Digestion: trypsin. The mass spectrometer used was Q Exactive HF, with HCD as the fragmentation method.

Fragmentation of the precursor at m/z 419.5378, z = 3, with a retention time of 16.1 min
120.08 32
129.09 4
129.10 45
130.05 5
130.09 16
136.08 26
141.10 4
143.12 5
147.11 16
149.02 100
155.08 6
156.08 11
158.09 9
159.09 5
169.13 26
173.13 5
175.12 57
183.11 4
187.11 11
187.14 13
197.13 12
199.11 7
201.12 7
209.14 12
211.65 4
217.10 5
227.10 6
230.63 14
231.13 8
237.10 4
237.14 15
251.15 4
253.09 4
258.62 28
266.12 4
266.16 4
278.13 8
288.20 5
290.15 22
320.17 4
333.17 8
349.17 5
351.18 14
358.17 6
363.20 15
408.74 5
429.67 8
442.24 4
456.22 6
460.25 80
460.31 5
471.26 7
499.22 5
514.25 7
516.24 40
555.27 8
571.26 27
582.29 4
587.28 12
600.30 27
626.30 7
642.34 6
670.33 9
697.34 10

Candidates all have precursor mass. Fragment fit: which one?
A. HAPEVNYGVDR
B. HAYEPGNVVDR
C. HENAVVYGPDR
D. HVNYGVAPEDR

D, namely HVNYGVAPEDR. b and y ions with a match: 2 for A, 2 for B, 2 for C and 9 for D.

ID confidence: 0.99
Explained peaks: 175.12 y1; 290.15 y2; 516.24 y4; 258.62 y4^2+; 587.28 y5; 237.14 b2; 351.18 b3; 571.26 b5; 670.33 b6; 158.09 y1-NH3; 499.22 y4-NH3; 333.17 b3-H2O; 209.14 a2; 642.34 a6; 136.08 immonium Y